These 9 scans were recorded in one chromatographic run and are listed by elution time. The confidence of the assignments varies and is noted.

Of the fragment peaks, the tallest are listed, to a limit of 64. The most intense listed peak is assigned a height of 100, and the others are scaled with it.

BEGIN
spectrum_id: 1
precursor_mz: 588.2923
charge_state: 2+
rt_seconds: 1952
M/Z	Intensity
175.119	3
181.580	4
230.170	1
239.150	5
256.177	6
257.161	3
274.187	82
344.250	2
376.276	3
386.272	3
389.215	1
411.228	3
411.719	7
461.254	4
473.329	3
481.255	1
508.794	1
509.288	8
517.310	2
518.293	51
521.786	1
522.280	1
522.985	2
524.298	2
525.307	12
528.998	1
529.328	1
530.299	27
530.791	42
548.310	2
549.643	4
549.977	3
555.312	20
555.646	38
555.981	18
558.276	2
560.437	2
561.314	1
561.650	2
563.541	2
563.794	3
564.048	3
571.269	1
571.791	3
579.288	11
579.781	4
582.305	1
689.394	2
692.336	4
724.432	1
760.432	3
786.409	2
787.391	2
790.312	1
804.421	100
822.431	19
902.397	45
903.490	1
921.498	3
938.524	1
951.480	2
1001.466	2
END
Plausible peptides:
- (tmt)-RS(ph)FSDVR, probability 65%
- (tmt)-RSFS(ph)DVR, probability 30%
The doubt is over which residue is modified.
Interpreted peaks (top candidate): 175.119 is y1, 274.187 is y2, 389.215 is y3, 790.312 is y6, 386.272 is b1, 902.397 is b5, 1001.466 is b6, 256.177 is y2-H2O, 257.161 is y2-NH3, 692.336 is y6-H3PO4, 689.394 is b4-H3PO4, 804.421 is b5-H3PO4, 903.490 is b6-H3PO4, 579.288 is parent-H2O^2, 579.781 is parent-NH3^2, 230.170 is whole tag

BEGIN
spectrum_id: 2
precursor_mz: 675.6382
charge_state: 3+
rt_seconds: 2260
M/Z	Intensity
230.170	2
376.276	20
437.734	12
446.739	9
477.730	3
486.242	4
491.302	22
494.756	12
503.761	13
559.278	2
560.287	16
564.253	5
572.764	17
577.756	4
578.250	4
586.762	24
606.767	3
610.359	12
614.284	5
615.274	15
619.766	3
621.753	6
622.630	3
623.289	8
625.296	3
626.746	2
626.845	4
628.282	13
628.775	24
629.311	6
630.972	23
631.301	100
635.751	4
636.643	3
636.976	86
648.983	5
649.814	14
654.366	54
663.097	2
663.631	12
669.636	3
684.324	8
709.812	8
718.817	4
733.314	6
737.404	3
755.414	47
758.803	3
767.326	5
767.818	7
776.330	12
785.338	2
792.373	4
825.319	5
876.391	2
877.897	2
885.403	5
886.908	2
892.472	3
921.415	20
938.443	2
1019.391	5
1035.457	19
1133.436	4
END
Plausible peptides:
- (tmt)-SQDS(ph)YENHTYDK(tmt), probability 99%
Interpreted peaks: 376.276 is y1, 491.302 is y2, 654.366 is y3, 755.414 is y4, 892.472 is y5, 446.739 is y5^2, 503.761 is y6^2, 649.814 is y8^2, 733.314 is y9^2, 560.287 is b3, 1019.391 is b6, 1133.436 is b7, 635.751 is b8^2, 825.319 is b11^2, 737.404 is y4-H2O, 437.734 is y5-H2O^2, 494.756 is y6-H2O^2, 559.278 is y7-H2O^2, 684.324 is y9-H3PO4^2, 629.311 is b4-H3PO4, 792.373 is b5-H3PO4, 921.415 is b6-H3PO4, 1035.457 is b7-H3PO4, 586.762 is b8-H3PO4^2, 626.746 is b8-H2O^2, 718.817 is b10-H3PO4^2, 758.803 is b10-H2O^2, 776.330 is b11-H3PO4^2, 669.636 is parent-H2O^3, 230.170 is whole tag

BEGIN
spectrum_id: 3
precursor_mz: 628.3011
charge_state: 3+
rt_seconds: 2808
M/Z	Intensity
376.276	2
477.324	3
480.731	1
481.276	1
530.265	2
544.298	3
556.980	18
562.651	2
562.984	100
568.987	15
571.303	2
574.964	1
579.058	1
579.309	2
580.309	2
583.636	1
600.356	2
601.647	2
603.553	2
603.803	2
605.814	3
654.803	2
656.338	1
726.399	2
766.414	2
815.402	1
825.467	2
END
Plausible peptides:
- (tmt)-LQEGS(ph)VC(cam)RS(ph)TK(tmt), probability 90%
Interpreted peaks: 376.276 is y1, 477.324 is y2, 480.731 is y5^2, 530.265 is y6^2, 600.356 is b3, 481.276 is y6-H3PO4^2, 726.399 is b5-H3PO4, 825.467 is b6-H3PO4, 571.303 is b8-H3PO4^2, 654.803 is b9-H3PO4^2

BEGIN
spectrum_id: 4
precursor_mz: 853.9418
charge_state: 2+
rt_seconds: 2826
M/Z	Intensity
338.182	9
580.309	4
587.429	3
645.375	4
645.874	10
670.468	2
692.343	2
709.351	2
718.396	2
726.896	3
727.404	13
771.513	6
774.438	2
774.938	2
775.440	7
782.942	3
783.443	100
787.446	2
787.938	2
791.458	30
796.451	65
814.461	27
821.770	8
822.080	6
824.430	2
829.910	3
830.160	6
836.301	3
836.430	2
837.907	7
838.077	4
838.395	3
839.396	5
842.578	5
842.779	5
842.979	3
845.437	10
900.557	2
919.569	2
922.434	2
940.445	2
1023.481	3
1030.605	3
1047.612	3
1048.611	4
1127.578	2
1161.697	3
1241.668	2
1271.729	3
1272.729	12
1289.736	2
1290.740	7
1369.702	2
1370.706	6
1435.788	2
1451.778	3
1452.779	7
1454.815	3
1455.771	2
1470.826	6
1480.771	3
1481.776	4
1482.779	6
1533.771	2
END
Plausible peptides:
- (tmt)-K(tmt)T(ph)TEEIEYR, probability 60%
- (tmt)-K(tmt)TT(ph)EEIEYR, probability 30%
The doubt is over which residue is modified.
Interpreted peaks (top candidate): 338.182 is y2, 580.309 is y4, 709.351 is y5, 838.395 is y6, 587.429 is b1, 1127.578 is b5, 1369.702 is b7, 670.468 is b2-H3PO4, 771.513 is b3-H3PO4, 900.557 is b4-H3PO4, 1271.729 is b7-H3PO4, 845.437 is parent-NH3^2

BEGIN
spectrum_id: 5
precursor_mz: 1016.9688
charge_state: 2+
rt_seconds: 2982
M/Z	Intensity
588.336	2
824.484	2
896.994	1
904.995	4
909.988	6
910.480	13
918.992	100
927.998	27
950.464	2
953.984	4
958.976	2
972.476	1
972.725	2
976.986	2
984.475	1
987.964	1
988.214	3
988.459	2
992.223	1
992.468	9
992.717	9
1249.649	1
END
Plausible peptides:
- (tmt)-QFT(ph)QNNS(ph)YREK(tmt), probability 60%
Interpreted peaks: 824.484 is y4, 1249.649 is y8-H3PO4, 588.336 is b3-H3PO4

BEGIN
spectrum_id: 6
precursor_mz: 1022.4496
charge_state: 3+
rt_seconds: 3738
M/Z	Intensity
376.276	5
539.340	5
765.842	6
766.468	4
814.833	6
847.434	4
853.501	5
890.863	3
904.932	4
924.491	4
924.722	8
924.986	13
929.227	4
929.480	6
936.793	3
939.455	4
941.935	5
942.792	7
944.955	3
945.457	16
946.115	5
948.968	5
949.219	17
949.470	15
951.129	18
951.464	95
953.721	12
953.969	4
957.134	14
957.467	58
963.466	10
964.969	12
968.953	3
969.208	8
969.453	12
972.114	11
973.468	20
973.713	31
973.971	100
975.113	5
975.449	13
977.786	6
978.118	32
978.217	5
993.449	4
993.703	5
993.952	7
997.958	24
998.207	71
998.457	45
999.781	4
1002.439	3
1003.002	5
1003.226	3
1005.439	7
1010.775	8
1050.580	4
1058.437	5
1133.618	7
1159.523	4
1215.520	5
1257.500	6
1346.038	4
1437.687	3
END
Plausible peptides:
- (tmt)-HNES(ph)TTYDHYASTTS(ph)QSNLYK(tmt), probability 35%
- (tmt)-HNEST(ph)TYDHYASTTS(ph)QSNLYK(tmt), probability 15%
- (tmt)-HNESTT(ph)YDHYASTTS(ph)QSNLYK(tmt), probability 10%
- (tmt)-HNES(ph)TTYDHYASTT(ph)SQSNLYK(tmt), probability 5%
The doubt is over which residue is modified.
Interpreted peaks (top candidate): 376.276 is y1, 539.340 is y2, 766.468 is y4, 853.501 is y5, 1437.687 is y10, 904.932 is y13^2, 1257.500 is b8, 814.833 is b11^2, 1050.580 is y7-H3PO4, 1159.523 is b8-H3PO4, 765.842 is b11-H3PO4^2

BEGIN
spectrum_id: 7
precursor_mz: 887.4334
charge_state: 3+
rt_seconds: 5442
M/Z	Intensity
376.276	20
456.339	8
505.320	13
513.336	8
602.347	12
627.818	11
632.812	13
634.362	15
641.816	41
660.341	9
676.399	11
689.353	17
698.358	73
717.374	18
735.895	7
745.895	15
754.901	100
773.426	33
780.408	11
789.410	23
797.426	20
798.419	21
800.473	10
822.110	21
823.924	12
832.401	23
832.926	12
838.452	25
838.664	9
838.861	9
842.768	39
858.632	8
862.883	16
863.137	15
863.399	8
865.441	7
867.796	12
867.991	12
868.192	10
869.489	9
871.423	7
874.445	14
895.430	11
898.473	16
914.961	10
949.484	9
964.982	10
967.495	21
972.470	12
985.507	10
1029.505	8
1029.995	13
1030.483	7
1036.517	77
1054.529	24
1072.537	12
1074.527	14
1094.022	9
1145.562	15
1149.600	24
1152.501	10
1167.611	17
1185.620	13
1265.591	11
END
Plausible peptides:
- (tmt)-RTDDDIEAHLLS(ph)STYEEK(tmt), probability 60%
- (tmt)-RTDDDIEAHLLSS(ph)TYEEK(tmt), probability 35%
The doubt is over which residue is modified.
Interpreted peaks (top candidate): 376.276 is y1, 505.320 is y2, 634.362 is y3, 797.426 is y4, 898.473 is y5, 985.507 is y6, 1152.501 is y7, 1265.591 is y8, 972.470 is y14^2, 602.347 is b3, 717.374 is b4, 832.401 is b5, 1074.527 is b7, 1145.562 is b8, 641.816 is b9^2, 698.358 is b10^2, 754.901 is b11^2, 967.495 is y6-H2O, 1054.529 is y7-H3PO4, 1167.611 is y8-H3PO4, 632.812 is b9-H2O^2, 689.353 is b10-H2O^2, 745.895 is b11-H2O^2, 789.410 is b12-H3PO4^2, 832.926 is b13-H3PO4^2, 964.982 is b15-H3PO4^2, 1029.505 is b16-H3PO4^2, 1094.022 is b17-H3PO4^2

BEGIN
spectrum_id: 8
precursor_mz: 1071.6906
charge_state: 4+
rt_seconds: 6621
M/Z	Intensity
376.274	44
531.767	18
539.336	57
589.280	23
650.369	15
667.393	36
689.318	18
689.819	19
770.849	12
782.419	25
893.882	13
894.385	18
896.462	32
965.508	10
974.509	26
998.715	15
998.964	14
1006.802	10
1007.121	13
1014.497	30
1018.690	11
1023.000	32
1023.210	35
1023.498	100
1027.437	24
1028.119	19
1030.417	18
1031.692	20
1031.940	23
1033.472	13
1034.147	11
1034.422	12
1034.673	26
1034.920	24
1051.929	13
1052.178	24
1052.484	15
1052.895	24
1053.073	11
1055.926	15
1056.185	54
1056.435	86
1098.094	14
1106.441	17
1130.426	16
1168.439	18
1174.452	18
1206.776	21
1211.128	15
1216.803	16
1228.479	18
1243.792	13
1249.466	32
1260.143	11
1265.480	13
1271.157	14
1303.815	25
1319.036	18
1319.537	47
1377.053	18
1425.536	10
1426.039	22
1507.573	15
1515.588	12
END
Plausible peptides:
- (tmt)-RGHYFGDDAEYMDYM(ox)DNES(ph)IDYNNM(ox)NDQYK(tmt), probability 85%
- (tmt)-RGHYFGDDAEYM(ox)DYMDNES(ph)IDYNNM(ox)NDQYK(tmt), probability 5%
The doubt is over which residue is modified.
Interpreted peaks (top candidate): 376.274 is y1, 539.336 is y2, 667.393 is y3, 782.419 is y4, 896.462 is y5, 531.767 is b7^2, 589.280 is b8^2, 689.318 is b10^2, 770.849 is b11^2, 893.882 is b13^2, 1106.441 is b16^2, 1425.536 is b21^2, 650.369 is y3-NH3, 1319.036 is b20-H3PO4^2, 689.819 is b10^2 M+1, 894.385 is b13^2 M+1, 1319.537 is b20-H3PO4^2 M+1, 1426.039 is b21^2 M+1

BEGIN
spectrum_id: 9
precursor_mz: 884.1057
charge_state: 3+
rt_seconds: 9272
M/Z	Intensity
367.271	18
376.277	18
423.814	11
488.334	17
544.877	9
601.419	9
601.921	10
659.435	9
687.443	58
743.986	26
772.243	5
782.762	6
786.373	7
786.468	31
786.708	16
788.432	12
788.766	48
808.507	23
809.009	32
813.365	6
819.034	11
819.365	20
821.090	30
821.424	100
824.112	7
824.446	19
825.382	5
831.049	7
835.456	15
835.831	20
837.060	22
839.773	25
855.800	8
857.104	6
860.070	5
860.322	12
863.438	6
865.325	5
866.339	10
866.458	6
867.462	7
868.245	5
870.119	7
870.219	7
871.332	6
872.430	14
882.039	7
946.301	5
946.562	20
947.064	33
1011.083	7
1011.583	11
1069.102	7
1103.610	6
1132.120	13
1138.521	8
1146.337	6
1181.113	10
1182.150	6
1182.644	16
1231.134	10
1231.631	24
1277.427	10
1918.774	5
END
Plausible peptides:
- (ac)-M(ox)TGS(ph)DEEFEIGDILEIK(tmt)K(tmt), probability 80%
- (ac)-M(ox)T(ph)GSDEEFEIGDILEIK(tmt)K(tmt), probability 20%
The doubt is over which residue is modified.
Interpreted peaks (top candidate): 376.277 is y1, 367.271 is y2^2, 423.814 is y3^2, 488.334 is y4^2, 544.877 is y5^2, 601.419 is y6^2, 687.443 is y8^2, 743.986 is y9^2, 808.507 is y10^2, 882.039 is y11^2, 946.562 is y12^2, 1011.083 is y13^2, 1231.134 is y17^2, 821.090 is y17^3, 1277.427 is b10, 1182.150 is y17-H3PO4^2, 870.219 is b7-H2O, 1146.337 is b9-H2O, 601.921 is y6^2 M+1, 809.009 is y10^2 M+1, 947.064 is y12^2 M+1, 1011.583 is y13^2 M+1, 1182.644 is y17-H3PO4^2 M+1, 1231.631 is y17^2 M+1

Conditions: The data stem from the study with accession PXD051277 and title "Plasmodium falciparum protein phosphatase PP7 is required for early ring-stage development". The origin of the sample is Plasmodium falciparum 3D7. The sample: strain: 3D7 DiCre PP7-HA:loxP; material: schizonts (saponin-lysed parasite pellet); medium: RPMI 1640 with Albumax II in human erythrocytes; extract: SMOAC phosphopeptide enrichment, basic reversed-phase fractionation; tmt channels: vehicle (DMSO) vs rapamycin-induced PP7 disruption, 5 each; fraction: fraction 4. Enzyme used for proteolysis: trypsin. Peptides were fragmented with CID and the spectra were recorded on Orbitrap Eclipse.